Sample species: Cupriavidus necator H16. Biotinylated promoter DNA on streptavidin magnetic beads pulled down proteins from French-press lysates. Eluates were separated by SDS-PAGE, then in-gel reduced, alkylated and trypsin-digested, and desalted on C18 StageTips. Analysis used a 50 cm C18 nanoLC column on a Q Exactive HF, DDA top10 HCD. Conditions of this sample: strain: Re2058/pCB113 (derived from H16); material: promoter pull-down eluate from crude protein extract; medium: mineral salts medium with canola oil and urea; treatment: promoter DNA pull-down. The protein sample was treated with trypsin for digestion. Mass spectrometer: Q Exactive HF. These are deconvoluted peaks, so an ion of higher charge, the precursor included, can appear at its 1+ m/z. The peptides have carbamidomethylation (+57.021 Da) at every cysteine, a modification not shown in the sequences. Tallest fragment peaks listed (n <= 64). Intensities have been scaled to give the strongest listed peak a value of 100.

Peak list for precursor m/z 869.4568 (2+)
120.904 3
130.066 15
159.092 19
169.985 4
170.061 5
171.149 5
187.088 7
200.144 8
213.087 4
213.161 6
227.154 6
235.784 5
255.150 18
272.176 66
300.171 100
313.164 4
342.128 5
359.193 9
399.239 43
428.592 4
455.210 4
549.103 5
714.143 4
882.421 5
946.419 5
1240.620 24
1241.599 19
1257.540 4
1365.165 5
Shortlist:
1) WLVVPDELGLQEPDK	90%
PTMs: none
Chemical formula: C80H124N18O25
Calculated mass: 1736.8985 Da
Explained intensity: 68%
Protein: Transcription termination/antitermination protein NusA (nusA, Q0K9B8)
Observed mass: 1736.899 Da
What each peak is: 359.193 = y3 +PDK, 1240.620 = y11, 300.171 = b2 +WL, 399.239 = b3 +V, 272.176 = a2, 213.087 = int PD, 213.161 = int LV, 342.128 = int PDE, 455.210 = int PDEL, 159.092 = imm W